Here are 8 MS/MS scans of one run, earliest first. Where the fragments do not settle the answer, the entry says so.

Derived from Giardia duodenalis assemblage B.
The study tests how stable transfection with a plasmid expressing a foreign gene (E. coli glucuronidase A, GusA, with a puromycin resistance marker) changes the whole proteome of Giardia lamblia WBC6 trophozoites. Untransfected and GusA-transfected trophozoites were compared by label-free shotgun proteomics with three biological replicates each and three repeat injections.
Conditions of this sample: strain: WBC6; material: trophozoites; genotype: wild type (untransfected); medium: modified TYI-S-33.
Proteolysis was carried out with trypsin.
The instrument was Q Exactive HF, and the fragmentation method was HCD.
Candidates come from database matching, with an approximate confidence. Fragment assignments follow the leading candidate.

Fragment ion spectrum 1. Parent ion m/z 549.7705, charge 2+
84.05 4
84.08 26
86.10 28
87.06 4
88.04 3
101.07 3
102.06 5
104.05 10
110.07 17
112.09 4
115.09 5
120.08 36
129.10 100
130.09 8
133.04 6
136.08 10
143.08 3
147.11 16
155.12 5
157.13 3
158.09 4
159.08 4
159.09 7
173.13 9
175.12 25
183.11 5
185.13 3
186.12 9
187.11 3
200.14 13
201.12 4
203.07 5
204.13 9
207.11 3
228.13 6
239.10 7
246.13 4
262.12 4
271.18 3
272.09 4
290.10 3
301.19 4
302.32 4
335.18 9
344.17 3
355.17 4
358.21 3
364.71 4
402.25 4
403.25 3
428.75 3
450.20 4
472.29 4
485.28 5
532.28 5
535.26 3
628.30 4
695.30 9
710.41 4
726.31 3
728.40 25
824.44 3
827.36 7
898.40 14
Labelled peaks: y1 = 147.11 | y2 = 204.13 | y3 = 335.18 | y4 = 450.20 | y6 = 726.31 | y7 = 827.36 | y8 = 898.40 | b2 = 200.14 | b3 = 271.18 | y1-H2O = 129.10 | y1-NH3 = 130.09 | y2-H2O = 186.12 | y2-NH3 = 187.11 | b2-NH3 = 183.11 | internal KAT = 301.19 | Imm-E-H2O = 84.05 | Imm-K-NH3 = 84.08 | Imm-D = 88.04 | Imm-E = 102.06 | Imm-M = 104.05 | Imm-F = 120.08
Candidate: AKATFEDMGK selected as M+1 (prob. 0.90)
Modifications: none | Bonds covered: 7 of 9

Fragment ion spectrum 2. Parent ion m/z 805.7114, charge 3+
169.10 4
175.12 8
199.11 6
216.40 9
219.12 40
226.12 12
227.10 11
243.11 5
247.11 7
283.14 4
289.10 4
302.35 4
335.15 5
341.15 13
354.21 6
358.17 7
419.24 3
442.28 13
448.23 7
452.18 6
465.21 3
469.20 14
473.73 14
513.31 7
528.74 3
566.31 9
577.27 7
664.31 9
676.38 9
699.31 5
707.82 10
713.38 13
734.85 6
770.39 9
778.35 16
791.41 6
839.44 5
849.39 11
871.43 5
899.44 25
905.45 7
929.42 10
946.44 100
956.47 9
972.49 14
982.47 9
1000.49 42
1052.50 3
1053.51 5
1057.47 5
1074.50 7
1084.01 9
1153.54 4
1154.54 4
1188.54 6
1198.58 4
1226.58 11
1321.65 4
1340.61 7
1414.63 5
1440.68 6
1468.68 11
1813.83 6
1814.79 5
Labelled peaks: -
Candidate: none found
Several fragments fit a peptide of similar m/z: RVYFFGETPENQPANSELC[Carbamidomethyl]R, 3+, precursor 805.38. Ions: y1 = 175.12 | y2 = 335.15 | b3 = 419.24 | y3 = 448.23 | b4 = 566.31 | y5 = 664.31 | b5 = 713.38 | b6 = 770.39 | y6 = 778.35 | y7 = 849.39 | b7 = 899.44 | y8 = 946.44 | b8 = 1000.49 | y9 = 1074.50 | y10 = 1188.54 | b10 = 1226.58 | y12 = 1414.63 | b12 = 1468.68

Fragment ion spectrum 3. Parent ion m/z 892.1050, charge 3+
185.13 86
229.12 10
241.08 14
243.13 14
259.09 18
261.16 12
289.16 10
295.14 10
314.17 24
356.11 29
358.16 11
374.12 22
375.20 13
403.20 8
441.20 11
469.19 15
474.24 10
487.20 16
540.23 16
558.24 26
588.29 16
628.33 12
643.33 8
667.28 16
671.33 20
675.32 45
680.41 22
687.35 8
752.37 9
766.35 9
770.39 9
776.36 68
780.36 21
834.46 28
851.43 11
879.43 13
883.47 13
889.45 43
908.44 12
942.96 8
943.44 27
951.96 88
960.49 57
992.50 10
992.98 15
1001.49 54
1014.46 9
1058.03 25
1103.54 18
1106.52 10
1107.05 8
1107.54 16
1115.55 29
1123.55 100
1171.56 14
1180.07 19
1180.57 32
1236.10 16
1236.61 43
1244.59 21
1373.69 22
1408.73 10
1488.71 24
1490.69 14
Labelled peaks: -
Candidate: none found

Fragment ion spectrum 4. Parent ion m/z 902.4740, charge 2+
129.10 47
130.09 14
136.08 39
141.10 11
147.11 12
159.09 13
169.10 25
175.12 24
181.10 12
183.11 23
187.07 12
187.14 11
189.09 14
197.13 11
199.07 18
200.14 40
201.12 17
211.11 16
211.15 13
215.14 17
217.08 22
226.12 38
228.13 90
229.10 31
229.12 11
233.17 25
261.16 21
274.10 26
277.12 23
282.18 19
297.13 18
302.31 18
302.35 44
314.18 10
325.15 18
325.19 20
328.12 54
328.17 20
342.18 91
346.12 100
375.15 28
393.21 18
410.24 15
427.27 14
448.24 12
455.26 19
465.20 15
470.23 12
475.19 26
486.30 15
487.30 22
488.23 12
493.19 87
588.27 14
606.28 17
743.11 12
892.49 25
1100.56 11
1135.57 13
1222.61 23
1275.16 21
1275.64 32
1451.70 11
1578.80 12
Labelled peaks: y1 = 147.11 | y1-H2O = 129.10 | y1-NH3 = 130.09
Candidate: MPLC[Carbamidomethyl]TLRQMLGEARK (prob. 0.35)

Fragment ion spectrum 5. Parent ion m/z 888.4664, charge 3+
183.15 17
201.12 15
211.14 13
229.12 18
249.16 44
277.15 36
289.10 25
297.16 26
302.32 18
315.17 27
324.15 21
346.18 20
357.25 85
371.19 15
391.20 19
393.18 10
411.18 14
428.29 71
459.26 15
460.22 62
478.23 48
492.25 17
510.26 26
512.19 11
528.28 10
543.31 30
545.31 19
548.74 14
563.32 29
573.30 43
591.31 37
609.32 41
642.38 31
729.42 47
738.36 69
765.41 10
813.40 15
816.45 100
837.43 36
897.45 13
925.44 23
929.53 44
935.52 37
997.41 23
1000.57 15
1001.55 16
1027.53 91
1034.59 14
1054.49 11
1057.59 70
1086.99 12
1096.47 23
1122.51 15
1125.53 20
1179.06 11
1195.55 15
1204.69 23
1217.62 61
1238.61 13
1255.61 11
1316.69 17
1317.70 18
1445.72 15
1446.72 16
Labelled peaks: y3 = 357.25 | b2 = 277.15 | b3 = 391.20 | b4 = 478.23 | b5 = 591.31 | y13-H2O = 1317.70 | b4-H2O = 460.22 | b5-H2O = 573.30 | a2 = 249.16 | a5 = 563.32 | internal INS-H2O = 297.16 | internal INS = 315.17 | internal PPE = 324.15 | internal PPESV = 510.26 | internal PPESVV = 609.32
Candidate: YINSLPPESVVEIYGAVSSVDSPIK (prob. 0.60)

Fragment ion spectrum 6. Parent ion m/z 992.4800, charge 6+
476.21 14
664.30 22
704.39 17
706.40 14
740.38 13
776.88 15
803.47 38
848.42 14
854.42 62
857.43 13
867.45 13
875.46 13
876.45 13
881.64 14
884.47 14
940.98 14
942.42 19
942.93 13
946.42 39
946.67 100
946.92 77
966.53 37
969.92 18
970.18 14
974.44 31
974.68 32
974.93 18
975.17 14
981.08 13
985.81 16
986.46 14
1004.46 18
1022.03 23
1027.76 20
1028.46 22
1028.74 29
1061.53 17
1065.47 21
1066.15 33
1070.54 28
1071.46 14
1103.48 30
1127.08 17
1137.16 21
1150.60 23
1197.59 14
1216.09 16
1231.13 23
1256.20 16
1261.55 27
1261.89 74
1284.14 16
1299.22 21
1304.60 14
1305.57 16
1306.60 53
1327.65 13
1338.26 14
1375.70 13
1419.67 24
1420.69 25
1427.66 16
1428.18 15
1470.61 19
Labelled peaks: -
Candidate: none found

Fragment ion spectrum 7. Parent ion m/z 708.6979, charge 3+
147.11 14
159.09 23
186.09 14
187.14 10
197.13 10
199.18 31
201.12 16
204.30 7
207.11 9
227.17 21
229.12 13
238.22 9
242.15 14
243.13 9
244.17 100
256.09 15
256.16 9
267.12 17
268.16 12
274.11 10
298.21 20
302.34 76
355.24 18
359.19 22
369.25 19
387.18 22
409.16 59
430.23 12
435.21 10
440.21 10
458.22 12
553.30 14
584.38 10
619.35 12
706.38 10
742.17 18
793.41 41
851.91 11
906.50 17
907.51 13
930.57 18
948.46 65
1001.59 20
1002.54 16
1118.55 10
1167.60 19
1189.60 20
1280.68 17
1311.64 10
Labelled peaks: -
Candidate: unknown

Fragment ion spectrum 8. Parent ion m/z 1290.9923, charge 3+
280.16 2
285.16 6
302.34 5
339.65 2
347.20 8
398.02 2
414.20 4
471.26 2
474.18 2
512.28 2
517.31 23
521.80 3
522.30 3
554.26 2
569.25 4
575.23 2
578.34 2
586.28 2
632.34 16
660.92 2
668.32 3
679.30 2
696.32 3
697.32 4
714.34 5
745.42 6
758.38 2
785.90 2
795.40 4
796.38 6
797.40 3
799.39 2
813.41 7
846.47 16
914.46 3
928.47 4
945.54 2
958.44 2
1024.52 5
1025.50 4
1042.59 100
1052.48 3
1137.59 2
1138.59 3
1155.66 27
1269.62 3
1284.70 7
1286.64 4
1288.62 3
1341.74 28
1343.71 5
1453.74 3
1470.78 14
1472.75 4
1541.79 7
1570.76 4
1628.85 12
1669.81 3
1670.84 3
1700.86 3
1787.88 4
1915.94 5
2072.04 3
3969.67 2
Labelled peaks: -
Candidate: no reliable match